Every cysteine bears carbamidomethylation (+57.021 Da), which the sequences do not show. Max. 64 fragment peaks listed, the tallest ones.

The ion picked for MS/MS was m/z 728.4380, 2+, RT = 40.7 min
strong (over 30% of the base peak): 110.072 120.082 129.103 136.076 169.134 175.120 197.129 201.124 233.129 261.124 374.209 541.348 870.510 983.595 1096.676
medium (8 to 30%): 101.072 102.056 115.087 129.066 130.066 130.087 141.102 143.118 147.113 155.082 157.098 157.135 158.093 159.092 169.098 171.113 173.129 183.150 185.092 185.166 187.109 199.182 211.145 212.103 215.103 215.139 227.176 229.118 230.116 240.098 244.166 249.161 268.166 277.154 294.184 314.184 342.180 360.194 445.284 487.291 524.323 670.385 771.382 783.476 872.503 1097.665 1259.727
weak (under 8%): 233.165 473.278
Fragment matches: 870.510 = y8, 136.076 = immonium Y, 261.124 = int(PY), 233.129 = int(PY-CO), 541.348 = y5, 983.595 = y9, 374.209 = int(PYL), 175.120 = y1, 197.129 = b2, 129.103 = int(GV-CO), 169.134 = a2, 1096.676 = y10, 201.124 = int(LS), 670.385 = y6, 783.476 = y7, 360.194 = b3, 183.150 = int(PI-CO), 227.176 = int(LL), 211.145 = int(PI), 199.182 = int(LL-CO), 249.161 = int(YL-CO), 173.129 = int(LS-CO), 342.180 = b3-H2O, 171.113 = int(IG), 314.184 = y3-NH3, 268.166 = int(PIG), 143.118 = int(IG-CO), 157.098 = int(GV), 445.284 = a4, 102.056 = immonium E, 524.323 = y5-NH3, 158.093 = y1-NH3, 487.291 = int(PYLL), 277.154 = int(YL), 473.278 = b4
Leading candidate: VPYLLSIEPIGVR
Probability correct: 99%
Also possible: none found
Modifications: none
Molecular formula: C69H114N16O18
Theoretical neutral mass: 1454.8497 Da
Intensity explained: 72%
Source protein: Ceruloplasmin (CP, A0A286XCE4)
Position in protein: 469-481
Precursor neutral mass: 1454.861 Da
Order taken from the database: V1-P2, P9-V12

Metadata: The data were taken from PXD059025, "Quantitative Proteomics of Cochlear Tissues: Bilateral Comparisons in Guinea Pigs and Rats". Species in the dataset: Rattus norvegicus and Cavia porcellus. Conditions of this sample: run type: fraction series; material: cochlea (whole tissue); health: healthy; extract: SDS-PAGE in-gel trypsin digest; fraction: gel slice 2. Enzymatic digestion was performed using trypsin. The spectra come from Q Exactive, and fragmentation was by HCD.